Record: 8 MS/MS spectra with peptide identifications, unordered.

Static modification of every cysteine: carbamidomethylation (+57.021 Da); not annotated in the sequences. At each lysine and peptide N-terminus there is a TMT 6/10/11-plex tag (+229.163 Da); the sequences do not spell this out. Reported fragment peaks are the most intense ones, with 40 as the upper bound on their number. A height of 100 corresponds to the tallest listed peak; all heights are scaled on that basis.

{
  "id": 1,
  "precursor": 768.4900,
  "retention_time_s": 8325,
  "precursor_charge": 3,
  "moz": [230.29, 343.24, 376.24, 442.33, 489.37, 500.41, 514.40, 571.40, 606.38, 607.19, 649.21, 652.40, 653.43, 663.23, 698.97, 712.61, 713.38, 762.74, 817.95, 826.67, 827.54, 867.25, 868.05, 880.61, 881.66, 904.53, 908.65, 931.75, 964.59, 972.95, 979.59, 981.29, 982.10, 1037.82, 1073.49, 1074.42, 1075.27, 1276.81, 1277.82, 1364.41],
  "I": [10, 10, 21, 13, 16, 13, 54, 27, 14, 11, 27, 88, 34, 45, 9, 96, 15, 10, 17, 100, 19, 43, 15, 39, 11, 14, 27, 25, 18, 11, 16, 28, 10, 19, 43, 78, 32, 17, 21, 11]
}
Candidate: LVEVKPSLVIDYLK
Confidence in the match: high
Mods: only the fixed ones
Chemical formula: C101[13C]12H190N19[15N]3O27
Precursor neutral mass: 2302.448 Da
Annotation: 343.24: b1 | 376.24: y1 | 442.33: b2 | 489.37: y2 | 514.40: b5++ | 571.40: b3 | 606.38: b7++ | 652.40: y3 | 653.43: y3 isotope | 663.23: b8++ | 712.61: b9++ | 762.74: p-H2O+++ | 826.67: b11++ | 867.25: y11++ | 880.61: y5 | 881.66: y5 isotope | 931.75: y12++ | 964.59: b13++ | 979.59: y6 | 981.29: y13++ | 1276.81: y9

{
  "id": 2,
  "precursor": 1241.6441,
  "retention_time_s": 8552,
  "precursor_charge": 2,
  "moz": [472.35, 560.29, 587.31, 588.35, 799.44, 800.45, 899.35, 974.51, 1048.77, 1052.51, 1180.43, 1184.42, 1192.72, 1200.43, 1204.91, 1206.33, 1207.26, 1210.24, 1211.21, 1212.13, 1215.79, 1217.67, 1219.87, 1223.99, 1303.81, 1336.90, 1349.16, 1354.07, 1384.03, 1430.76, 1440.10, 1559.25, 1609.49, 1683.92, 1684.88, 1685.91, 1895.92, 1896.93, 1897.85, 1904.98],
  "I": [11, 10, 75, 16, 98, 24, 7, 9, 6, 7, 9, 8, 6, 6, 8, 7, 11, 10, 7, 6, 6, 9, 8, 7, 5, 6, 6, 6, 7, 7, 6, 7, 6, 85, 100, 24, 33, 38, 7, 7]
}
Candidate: LEDPDPGVQSAAVNVICELAR
Confidence in the match: fairly high
Mods: only the fixed ones
Chemical formula: C103[13C]4H177N28[15N]O36S
Precursor neutral mass: 2481.274 Da
Annotation: 472.35: b2 | 587.31: b3 | 588.35: b3 isotope | 799.44: b5 | 800.45: b5 isotope | 974.51: y8 | 1052.51: b8 | 1180.43: b9 | 1215.79: y11 | 1430.76: y13 | 1683.92: y16 | 1684.88: y16 isotope | 1895.92: y18 | 1896.93: y18 isotope

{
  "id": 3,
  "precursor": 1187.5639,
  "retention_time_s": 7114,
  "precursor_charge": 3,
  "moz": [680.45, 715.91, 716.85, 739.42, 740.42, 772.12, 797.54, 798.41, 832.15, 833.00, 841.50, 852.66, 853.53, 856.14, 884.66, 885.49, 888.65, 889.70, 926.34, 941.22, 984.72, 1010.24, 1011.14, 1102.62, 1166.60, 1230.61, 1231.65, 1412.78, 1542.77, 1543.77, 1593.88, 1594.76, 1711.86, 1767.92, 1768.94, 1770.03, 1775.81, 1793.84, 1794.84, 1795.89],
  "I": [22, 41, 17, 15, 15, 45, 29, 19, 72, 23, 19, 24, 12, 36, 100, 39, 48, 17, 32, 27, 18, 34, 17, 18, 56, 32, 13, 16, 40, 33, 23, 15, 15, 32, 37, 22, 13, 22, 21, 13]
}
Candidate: NSMHVDMADEAYSIGPAPSQQSYLSM[Oxidation]EK
Confidence in the match: fairly high
Mods: oxidation on M26
Chemical formula: C146[13C]8H240N36[15N]2O52S3
Precursor neutral mass: 3559.670 Da
Annotation: 680.45: b10++ | 715.91: b11++ | 739.42: y4 | 772.12: y11++ | 797.54: b12++ | 852.66: y5 | 853.53: y5 isotope | 856.14: y13++ | 884.66: y14++ | 888.65: b14-H2O++ | 926.34: b15++ | 941.22: y15++ | 984.72: y16++ | 1010.24: b17++ | 1102.62: y7 | 1230.61: b9 or y8 | 1542.77: y11 | 1543.77: y11 isotope | 1767.92: y14 | 1768.94: y14 isotope | 1775.81: b14-H2O | 1793.84: b14 | 1794.84: b14 isotope

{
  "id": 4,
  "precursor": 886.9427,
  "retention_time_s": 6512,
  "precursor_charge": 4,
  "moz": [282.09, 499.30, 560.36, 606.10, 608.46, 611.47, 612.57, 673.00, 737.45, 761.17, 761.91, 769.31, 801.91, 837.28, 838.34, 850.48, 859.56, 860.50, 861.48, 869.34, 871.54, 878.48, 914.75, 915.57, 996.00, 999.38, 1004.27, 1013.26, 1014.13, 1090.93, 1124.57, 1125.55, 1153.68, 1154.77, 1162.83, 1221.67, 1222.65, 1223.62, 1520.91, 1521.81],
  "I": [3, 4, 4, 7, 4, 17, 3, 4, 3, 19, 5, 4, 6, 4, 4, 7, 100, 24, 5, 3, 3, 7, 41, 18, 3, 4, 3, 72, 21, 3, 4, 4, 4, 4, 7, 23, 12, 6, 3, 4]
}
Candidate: GPDETKEEEEDPPLPTTPTSVNYHFTR
Confidence in the match: fairly high
Mods: only the fixed ones
Chemical formula: C150[13C]8H240N36[15N]2O54
Precursor neutral mass: 3543.742 Da
Annotation: 499.30: b3 | 560.36: y4 | 608.46: b7++ | 611.47: y10++ | 673.00: b8++ | 737.45: b9++ | 761.17: y13++ | 801.91: b10++ | 837.28: y6 | 859.56: b11++ | 914.75: y16++ | 1004.27: b14-H2O++ | 1013.26: b14++ | 1124.57: y9 | 1125.55: y9 isotope | 1153.68: b17-H2O++ | 1162.83: b17++ | 1221.67: y10 | 1222.65: y10 isotope | 1520.91: y13

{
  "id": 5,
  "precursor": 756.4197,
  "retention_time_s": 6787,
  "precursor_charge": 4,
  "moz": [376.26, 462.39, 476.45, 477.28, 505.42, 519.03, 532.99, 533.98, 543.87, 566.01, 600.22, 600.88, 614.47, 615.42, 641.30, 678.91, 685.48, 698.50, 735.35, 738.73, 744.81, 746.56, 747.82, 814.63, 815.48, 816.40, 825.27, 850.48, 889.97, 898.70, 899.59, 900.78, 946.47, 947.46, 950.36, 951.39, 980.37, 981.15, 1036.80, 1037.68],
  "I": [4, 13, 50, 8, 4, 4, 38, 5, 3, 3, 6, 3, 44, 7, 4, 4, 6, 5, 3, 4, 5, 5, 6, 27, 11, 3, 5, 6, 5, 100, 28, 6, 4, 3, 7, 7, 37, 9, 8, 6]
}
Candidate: LTIQEHLYPAPSSPEKEQLLDR
Confidence in the match: fairly high
Mods: only the fixed ones
Chemical formula: C130[13C]8H222N32[15N]2O41
Precursor neutral mass: 3021.650 Da
Annotation: 476.45: b6++ | 532.99: b7++ | 614.47: b8++ | 685.48: b4 | 814.63: y12++ or b5 | 898.70: y14++ | 980.37: y15++

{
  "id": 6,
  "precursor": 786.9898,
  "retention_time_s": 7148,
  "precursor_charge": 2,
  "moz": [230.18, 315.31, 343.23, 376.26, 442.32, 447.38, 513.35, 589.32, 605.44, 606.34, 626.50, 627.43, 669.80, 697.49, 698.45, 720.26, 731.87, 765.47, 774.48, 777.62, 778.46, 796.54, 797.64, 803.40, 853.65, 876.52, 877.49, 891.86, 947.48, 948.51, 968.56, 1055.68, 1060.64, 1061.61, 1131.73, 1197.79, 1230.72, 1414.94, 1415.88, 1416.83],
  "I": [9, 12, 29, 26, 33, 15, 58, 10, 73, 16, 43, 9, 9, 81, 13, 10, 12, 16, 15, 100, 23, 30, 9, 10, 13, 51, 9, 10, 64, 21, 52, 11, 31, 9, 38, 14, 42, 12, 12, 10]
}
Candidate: IVAIAVGDSAAK
Confidence in the match: high
Mods: only the fixed ones
Chemical formula: C65[13C]8H127N15[15N]2O20
Precursor neutral mass: 1571.965 Da
Annotation: 315.31: a1 | 343.23: b1 | 376.26: y1 | 442.32: b2 | 447.38: y2 | 513.35: b3 | 605.44: y4 | 606.34: y4 isotope | 626.50: b4 | 627.43: b4 isotope | 697.49: b5 | 698.45: b5 isotope | 796.54: b6 | 797.64: b6 isotope | 853.65: b7 | 876.52: y7 | 877.49: y7 isotope | 947.48: y8 | 948.51: y8 isotope | 968.56: b8 | 1055.68: b9 | 1060.64: y9 | 1061.61: y9 isotope | 1131.73: y10 | 1197.79: b11 | 1230.72: y11

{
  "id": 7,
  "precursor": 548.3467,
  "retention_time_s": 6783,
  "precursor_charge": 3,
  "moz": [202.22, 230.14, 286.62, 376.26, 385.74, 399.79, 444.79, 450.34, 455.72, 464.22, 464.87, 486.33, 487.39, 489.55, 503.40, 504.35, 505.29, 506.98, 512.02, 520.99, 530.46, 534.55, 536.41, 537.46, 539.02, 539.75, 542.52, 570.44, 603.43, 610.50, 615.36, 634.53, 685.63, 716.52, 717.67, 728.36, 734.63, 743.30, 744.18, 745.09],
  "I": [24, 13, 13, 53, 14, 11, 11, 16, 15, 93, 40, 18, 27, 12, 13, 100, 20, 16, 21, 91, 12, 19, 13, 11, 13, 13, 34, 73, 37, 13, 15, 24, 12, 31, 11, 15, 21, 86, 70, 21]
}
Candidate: GREILELVQK
Confidence in the match: high
Mods: only the fixed ones
Chemical formula: C68[13C]8H133N17[15N]2O20
Precursor neutral mass: 1642.018 Da
Annotation: 286.62: b3++ | 376.26: y1 | 399.79: b5++ | 464.22: b6++ | 486.33: y2-H2O | 487.39: y2-NH3 | 504.35: y2 | 505.29: y2 isotope | 512.02: b7-H2O++ | 520.99: b7++ | 536.41: y7++ | 542.52: p-H2O+++ | 570.44: b8++ | 603.43: y3 | 634.53: b9++ | 685.63: b4 | 716.52: y4 | 717.67: y4 isotope

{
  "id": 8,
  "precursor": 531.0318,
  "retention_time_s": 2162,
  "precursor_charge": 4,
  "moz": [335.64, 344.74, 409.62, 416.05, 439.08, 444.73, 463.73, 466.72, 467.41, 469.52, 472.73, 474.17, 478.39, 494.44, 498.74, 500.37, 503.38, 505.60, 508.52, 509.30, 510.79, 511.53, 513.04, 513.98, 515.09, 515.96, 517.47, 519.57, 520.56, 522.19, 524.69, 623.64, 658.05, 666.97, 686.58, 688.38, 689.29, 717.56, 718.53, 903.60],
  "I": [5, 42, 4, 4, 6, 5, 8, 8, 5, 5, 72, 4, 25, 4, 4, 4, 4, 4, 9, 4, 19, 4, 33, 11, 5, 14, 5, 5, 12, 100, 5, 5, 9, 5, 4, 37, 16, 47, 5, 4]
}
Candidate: KQNSNSQSTPGSSGQR
Confidence in the match: fairly high
Mods: only the fixed ones
Chemical formula: C79[13C]8H147N27[15N]2O32
Precursor neutral mass: 2120.098 Da
Annotation: 344.74: y7++ | 515.96: b5++ | 658.05: b8-H2O++ | 666.97: b8++ | 688.38: y7 | 689.29: y7 isotope | 717.56: b9++

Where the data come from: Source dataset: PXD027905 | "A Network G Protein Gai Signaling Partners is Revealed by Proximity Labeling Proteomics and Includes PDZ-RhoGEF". Sample from Homo sapiens. The enzyme used for digestion was trypsin. Mass spectrometer: Orbitrap Fusion. Fragmentation method: CID. Fragment tolerance: 0.5 m/z.